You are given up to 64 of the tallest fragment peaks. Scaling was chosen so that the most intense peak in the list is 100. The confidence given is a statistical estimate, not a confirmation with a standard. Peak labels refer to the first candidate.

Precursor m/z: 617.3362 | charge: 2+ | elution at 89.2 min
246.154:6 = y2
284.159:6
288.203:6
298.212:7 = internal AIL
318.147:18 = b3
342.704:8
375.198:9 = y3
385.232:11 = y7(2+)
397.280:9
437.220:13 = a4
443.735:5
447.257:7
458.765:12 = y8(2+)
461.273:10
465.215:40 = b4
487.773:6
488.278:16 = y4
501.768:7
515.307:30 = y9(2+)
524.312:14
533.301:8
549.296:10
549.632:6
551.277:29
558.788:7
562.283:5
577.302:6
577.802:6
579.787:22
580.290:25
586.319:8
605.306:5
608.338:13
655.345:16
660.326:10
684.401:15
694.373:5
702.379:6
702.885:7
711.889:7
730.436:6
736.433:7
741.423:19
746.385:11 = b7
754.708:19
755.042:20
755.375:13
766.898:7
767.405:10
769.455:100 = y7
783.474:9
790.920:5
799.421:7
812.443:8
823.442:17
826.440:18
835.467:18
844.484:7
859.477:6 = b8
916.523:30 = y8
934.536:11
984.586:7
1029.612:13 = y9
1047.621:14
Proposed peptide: TCIFPAILEAR
Estimated confidence: high, 99%
Next best: none
Formula: C56H92N14O15S; Monoisotopic mass: 1232.6587 Da; Error: -0.7 ppm; Matched intensity: 39%; Backbone bonds with an ion: 6 of 10; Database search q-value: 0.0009; Residues whose order the peaks leave open: T1-C2, P5-I7, A10-R11

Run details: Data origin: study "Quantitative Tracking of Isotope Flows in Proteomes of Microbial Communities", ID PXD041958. Chemoautotrophic acid mine drainage biofilms grown in laboratory bioreactors with (15NH4)2SO4 as nitrogen source; whole-cell protein extract digested and analysed by LC-MS/MS on an LTQ Orbitrap Velos with Orbitrap MS2. Sample conditions: organism: acid mine drainage microbial community; material: biofilm; time: time point 0; setting: laboratory bioreactor, 40 °C, aerobic. The sample was digested using trypsin. Note that the data were acquired on LTQ Orbitrap Velos with CID fragmentation.